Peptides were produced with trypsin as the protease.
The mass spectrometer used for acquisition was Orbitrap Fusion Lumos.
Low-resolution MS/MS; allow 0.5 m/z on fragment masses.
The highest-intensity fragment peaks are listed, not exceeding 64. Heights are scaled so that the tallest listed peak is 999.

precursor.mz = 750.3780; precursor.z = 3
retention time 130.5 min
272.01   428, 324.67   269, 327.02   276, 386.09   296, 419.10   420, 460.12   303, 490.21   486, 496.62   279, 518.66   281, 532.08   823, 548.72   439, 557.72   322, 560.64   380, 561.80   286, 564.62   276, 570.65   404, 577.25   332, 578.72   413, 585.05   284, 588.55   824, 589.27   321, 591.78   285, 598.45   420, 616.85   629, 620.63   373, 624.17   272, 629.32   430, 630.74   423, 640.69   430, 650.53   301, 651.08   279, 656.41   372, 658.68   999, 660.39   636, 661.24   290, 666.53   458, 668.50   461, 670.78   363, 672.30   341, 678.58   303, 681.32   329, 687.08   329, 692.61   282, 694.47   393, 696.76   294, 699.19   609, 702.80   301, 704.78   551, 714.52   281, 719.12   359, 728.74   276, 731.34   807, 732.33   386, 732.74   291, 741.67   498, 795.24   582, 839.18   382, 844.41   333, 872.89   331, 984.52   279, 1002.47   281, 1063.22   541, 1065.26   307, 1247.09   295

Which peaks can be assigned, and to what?
mz,ion
419.10,y4
490.21,y5 +A
589.27,y6 +V
660.39,y7 +A
731.34,y8 +A
844.41,y9 +L
1002.47,y11 +AS
629.32,y14^2 +AIA
687.08,y15^2 +D
577.25,b4
496.62,b8^2
1063.22,b9 +A
624.17,b11^2 +IA
795.24,b15^2
984.52,y11-H2O
585.05,y13-H2O^2
661.24,y7 isotope
732.33,y8 isotope

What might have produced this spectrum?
{"HYYLGDQDAIAASLAAVASQGK": "99%"}